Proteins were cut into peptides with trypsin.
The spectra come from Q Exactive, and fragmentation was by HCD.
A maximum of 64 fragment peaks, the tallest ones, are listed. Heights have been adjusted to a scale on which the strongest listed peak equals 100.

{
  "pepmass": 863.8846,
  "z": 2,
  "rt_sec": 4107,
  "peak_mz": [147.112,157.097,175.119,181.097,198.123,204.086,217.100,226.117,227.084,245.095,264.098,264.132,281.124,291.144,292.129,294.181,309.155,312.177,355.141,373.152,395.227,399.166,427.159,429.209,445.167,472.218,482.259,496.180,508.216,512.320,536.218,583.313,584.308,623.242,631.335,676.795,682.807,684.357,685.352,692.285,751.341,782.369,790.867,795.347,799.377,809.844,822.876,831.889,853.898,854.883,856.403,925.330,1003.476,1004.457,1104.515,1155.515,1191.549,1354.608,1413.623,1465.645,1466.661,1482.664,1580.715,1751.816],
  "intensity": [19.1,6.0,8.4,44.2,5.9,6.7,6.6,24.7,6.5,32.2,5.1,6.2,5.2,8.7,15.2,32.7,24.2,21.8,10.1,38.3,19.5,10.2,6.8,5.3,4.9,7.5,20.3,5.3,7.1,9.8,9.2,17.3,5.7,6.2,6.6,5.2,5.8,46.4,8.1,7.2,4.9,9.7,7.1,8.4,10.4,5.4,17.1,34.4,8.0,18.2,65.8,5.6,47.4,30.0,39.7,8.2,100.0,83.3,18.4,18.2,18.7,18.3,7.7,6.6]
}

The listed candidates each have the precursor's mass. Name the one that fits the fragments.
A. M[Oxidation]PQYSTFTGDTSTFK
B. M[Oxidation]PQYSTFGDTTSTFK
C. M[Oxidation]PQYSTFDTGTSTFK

Option B, M[Oxidation]PQYSTFGDTTSTFK. Matching b and y ions: 15 for A, 17 for B and 15 for C.

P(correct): 99%
Ions assigned: 147.112 (y1 +K), 294.181 (y2 +F), 395.227 (y3 +T), 482.259 (y4 +S), 583.313 (y5 +T), 684.357 (y6 +T), 799.377 (y7 +D), 856.403 (y8 +G), 1003.476 (y9 +F), 1104.515 (y10 +T), 1191.549 (y11 +S), 1354.608 (y12 +Y), 1482.664 (y13 +Q), 245.095 (b2 +M[Oxidation]P), 373.152 (b3 +Q), 536.218 (b4 +Y), 623.242 (b5 +S), 1465.645 (y13-NH3), 181.097 (b2-CH4SO), 227.084 (b2-H2O), 309.155 (b3-CH4SO), 355.141 (b3-H2O), 472.218 (b4-CH4SO), 217.100 (a2), 831.889 (precursor-CH4SO 2+), 854.883 (precursor-H2O 2+), 198.123 (int(PQ-CO)), 226.117 (int(PQ)), 264.132 (int(QY-CO)), 292.129 (int(QY))